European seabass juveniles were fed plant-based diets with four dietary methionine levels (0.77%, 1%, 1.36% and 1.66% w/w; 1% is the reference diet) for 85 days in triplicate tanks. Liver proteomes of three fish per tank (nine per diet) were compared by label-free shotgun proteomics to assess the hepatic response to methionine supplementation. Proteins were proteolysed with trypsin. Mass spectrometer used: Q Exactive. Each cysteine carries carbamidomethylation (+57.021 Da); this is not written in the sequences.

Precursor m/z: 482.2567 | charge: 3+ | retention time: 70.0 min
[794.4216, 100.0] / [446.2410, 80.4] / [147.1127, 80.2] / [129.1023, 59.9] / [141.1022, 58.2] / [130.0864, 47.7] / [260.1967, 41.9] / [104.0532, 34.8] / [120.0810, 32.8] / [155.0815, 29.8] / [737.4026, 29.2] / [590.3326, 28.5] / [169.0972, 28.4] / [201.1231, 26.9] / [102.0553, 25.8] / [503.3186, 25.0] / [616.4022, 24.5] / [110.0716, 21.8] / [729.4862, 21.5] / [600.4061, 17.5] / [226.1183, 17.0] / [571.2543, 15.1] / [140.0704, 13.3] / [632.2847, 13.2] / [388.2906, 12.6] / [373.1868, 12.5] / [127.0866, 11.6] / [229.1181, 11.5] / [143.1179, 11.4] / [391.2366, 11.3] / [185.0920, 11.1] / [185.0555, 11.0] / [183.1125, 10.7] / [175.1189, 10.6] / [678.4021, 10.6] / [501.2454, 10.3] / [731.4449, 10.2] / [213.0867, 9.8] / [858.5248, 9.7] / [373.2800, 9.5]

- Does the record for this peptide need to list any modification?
  None to report.

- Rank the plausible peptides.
  LDDNEELIDKLK, 0.99

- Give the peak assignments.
  - 102.0553: Imm-E
- 129.1023: y1-H2O
- 130.0864: y1-NH3
- 147.1127: y1
- 201.1231: a2
- 229.1181: b2
- 260.1967: y2
- 388.2906: y3
- 503.3186: y4
- 616.4022: y5
- 729.4862: y6
- 858.5248: y7

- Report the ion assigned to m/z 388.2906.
  At m/z 388.2906 the ion is y3, which denotes the last 3 residues (KLK), charge 1+.

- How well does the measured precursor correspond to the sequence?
  Calculated m/z: 482.2558; error: +1.8 ppm.